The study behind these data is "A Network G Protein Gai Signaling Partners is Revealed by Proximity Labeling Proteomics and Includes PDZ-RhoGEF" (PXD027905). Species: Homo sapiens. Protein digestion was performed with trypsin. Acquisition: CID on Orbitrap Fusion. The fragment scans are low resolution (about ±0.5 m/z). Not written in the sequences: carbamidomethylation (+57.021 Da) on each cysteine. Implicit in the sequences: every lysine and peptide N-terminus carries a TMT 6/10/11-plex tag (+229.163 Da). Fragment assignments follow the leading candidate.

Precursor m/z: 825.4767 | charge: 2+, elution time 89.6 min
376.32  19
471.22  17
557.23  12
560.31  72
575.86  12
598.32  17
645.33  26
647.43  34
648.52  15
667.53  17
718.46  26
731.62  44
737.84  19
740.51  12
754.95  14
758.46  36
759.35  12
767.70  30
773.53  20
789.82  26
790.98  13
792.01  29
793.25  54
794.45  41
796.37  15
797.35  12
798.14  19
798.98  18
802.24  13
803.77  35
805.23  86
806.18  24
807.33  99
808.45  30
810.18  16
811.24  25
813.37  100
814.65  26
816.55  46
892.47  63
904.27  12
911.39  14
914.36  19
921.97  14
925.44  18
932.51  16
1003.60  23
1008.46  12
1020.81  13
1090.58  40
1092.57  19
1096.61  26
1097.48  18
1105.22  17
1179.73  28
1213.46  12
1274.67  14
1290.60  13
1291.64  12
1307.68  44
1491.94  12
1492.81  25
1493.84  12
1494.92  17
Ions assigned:
y1 +K 376.32
y3 +PS 560.31
y4 +S 647.43
y5 +A 718.46
y7 +SS 892.47
y9 +SL 1092.57
y10 +S 1179.73
y11 +Q 1307.68
b2 +IQ 471.22
b4 +SS 645.33
b5 +L 758.46
b7 +SS 932.51
b8 +A 1003.60
b9 +S 1090.58
b11 +PS 1274.67
b5-H2O 740.51
precursor-H2O²⁺ 816.55
y4 isotope 648.52
b5 isotope 759.35
ID: IQSSLSSASPSK - confident, 99%
Modified residues: only the fixed ones; Formula: C65[13C]8H126N16[15N]2O24; Matched intensity: 33%; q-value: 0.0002; Protein match: ORC ubiquitin ligase 1 (OBI1, Q5W0B1); Protein positions: 711-722; Neutral mass: 1648.939 Da